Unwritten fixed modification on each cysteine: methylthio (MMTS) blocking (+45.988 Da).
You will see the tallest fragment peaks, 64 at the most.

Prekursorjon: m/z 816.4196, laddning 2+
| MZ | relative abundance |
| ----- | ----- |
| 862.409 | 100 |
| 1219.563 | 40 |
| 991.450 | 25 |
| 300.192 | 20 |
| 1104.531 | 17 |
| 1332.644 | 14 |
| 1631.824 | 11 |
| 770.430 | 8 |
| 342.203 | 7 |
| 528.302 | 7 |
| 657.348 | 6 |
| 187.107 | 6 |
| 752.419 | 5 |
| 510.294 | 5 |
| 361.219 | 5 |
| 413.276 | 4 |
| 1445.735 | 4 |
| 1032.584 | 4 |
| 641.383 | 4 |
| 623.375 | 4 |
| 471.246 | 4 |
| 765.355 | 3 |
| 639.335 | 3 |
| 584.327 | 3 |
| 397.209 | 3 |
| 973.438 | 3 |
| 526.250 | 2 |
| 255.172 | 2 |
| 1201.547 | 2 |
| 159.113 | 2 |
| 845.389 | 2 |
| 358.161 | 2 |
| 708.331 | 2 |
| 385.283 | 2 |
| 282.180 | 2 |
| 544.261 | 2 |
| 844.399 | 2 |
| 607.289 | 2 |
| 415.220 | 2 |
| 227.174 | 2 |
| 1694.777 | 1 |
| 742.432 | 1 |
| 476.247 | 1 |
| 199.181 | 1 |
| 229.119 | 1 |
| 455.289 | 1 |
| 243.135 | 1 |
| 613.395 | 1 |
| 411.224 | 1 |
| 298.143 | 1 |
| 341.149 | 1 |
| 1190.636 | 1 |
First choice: SVLIDLEPGTMDSVR
Match probability: 99%
Modified residues: none | Mass error: +0.6 ppm | Intensity explained: 92% | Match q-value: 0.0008 | Protein's organism: Trypanosoma brucei | Precursor neutral mass: 1630.825 Da | Residues the ladder does not order: S1-V2, S13-R15
Matched peaks:
159.113 → a_2
187.107 → b_2
199.181 → int(LI-CO)
227.174 → int(LI)
229.119 → int(ID)
243.135 → int(LE)
282.180 → b_3-H2O
300.192 → b_3
342.203 → int(LID)
358.161 → int(DLE)
361.219 → y_3
385.283 → a_4
397.209 → int(LEPG)
413.276 → b_4
455.289 → int(LIDL)
471.246 → int(IDLE)
476.247 → y_4
510.294 → b_5-H2O
528.302 → b_5
544.261 → y_10-NH3^2
607.289 → y_5
613.395 → a_6
623.375 → b_6-H2O
641.383 → b_6
708.331 → y_6
742.432 → a_7
752.419 → b_7-H2O
765.355 → y_7
770.430 → b_7
844.399 → y_8-H2O
845.389 → y_8-NH3
862.409 → y_8
973.438 → y_9-H2O
991.450 → y_9
1104.531 → y_10
1201.547 → y_11-H2O
1219.563 → y_11
1332.644 → y_12
1445.735 → y_13
1631.824 → p

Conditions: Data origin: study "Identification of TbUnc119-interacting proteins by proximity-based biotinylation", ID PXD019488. The biological source of the sample is Trypanosoma brucei. Sample conditions: strain: procyclic form; material: cells; genotype: N-terminal BioID2 fusion of TbUnc119 (3HA-BioID2-TbUnc119), cumate-inducible; treatment: proximity biotinylation bait: TbUnc119; extract: streptavidin affinity-purified biotinylated proteins, on-bead trypsin digest. Proteins were subjected to digestion with trypsin. Instrument = TripleTOF 5600.